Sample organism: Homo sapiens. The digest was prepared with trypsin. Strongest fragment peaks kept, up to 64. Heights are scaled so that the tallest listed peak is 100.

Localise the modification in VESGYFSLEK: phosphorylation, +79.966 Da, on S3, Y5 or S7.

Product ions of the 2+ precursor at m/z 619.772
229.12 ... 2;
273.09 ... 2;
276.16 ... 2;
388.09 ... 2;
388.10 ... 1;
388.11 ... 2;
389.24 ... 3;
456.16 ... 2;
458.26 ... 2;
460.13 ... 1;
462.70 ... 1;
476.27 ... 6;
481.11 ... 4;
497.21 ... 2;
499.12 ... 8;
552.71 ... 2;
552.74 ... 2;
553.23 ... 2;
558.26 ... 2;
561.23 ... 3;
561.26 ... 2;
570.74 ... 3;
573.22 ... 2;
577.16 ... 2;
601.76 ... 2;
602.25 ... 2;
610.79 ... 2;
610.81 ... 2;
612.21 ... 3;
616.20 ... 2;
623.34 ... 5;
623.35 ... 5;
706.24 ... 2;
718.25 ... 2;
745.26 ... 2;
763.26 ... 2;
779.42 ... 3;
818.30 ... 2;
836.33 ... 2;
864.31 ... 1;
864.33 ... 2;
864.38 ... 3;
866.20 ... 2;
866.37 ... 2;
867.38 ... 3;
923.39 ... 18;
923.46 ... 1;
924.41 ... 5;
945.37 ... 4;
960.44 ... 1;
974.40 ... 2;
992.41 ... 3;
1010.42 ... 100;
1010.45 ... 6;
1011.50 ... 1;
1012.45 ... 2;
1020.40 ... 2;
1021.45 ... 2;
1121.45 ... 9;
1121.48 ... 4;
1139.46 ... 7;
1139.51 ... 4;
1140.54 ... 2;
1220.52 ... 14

Ion(s) y6 at 866.37 and y7 at 923.39: match for Y5, no match for S3. y4 at 476.27, y5 at 623.34 and b6 at 763.26 can be explained by Y5 but not by S7. So it is Y5: VESGY[Phospho]FSLEK.

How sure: 0.99
Labelled peaks:
y2: 276.16
y3: 389.24
y4: 476.27
y5: 623.34
y6: 866.37
y7: 923.39
y8: 1010.42
y9: 1139.46
b2: 229.12
b5: 616.20
b6: 763.26
y4-H2O: 458.26
y8-H2O: 992.41
y8-NH3 2+: 497.21
y9-H2O: 1121.45
y9-H2O 2+: 561.23
b6-H2O: 745.26
b8-H2O: 945.37
internal-SGY[Phospho]: 388.09